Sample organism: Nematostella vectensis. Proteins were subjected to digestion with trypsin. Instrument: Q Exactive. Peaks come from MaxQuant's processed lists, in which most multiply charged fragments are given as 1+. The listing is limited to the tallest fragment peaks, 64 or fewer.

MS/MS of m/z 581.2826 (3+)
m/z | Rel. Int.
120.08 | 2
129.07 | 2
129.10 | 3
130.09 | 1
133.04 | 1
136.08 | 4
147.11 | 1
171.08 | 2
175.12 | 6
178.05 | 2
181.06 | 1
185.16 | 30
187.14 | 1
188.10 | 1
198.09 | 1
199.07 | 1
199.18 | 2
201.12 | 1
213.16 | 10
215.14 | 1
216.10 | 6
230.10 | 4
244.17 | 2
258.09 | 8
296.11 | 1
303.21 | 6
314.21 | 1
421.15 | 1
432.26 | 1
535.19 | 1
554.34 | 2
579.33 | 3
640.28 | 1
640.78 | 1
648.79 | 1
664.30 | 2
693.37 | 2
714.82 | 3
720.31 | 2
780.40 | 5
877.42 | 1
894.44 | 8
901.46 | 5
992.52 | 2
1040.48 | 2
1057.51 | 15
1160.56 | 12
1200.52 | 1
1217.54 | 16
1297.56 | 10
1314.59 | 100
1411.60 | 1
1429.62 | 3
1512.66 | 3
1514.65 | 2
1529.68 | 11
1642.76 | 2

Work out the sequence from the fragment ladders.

The precursor, m/z 581.2826 with charge state 3+, has neutral mass 1740.826 Da.

The y ladder begins at 19.018 (water plus a proton) and is read from the C-terminus:
y1 175.12: +156.10 = R
y2 303.21: +128.09 = K
y3 432.26: +129.05 = E
y5 693.37: +261.11 = a gap (could be F + N, in either order)
y6 780.40: +87.03 = S
y7 894.44: +114.04 = N
y8 1057.51: +163.07 = Y
y9 1217.54: +160.03 = C(+57.02)
y10 1314.59: +97.05 = P
y12 1529.68: +215.09 = a gap (could be N + T, or Q + S, in either order)
y13 1642.76: +113.08 = L/I
Subtracting the last y ion from MH+: 99.07 = V

b fragments, read from the N-terminus, starting with one proton (1.007):
b2 213.16: +212.15 = a gap (could be L/I + V, in either order)
b3 314.21: +101.05 = T

b 314.21 plus y 1314.59 differs from the neutral mass plus two protons by 114.04 = N

Reading, N- to C-terminus: VLTNPC[+57.0215]YNS[261.11]EKR (unresolved stretches are given as masses). Read L as L or I.

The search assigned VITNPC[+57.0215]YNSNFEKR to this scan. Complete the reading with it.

261.11 Da is NF, whose residues add up to 261.111.
Peptide mass: 1740.825 Da (calculated).

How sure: secure
Ion assignments: imm(F) at 120.08, imm(C(cam)) at 133.04, imm(Y) at 136.08, y1 at 175.12, a2 at 185.16, internal IT-CO at 187.14, internal TN-CO at 188.10, internal TN-H2O at 198.09, b2 at 213.16, internal IT at 215.14, internal TN at 216.10, internal PC[+57.0215]-CO at 230.10, internal PC[+57.0215] at 258.09, y2 at 303.21, b3 at 314.21, internal PC[+57.0215]Y at 421.15, y3 at 432.26, internal NPC[+57.0215]Y at 535.19, y10-H2O^2 at 648.79, y5 at 693.37, y11^2 at 714.82, y6 at 780.40, y7-NH3 at 877.42, y7 at 894.44, y8-NH3 at 1040.48, y8 at 1057.51, y9-NH3 at 1200.52, y9 at 1217.54, y10-NH3 at 1297.56, y10 at 1314.59, y11-NH3 at 1411.60, y12-NH3 at 1512.66, y12 at 1529.68, y13 at 1642.76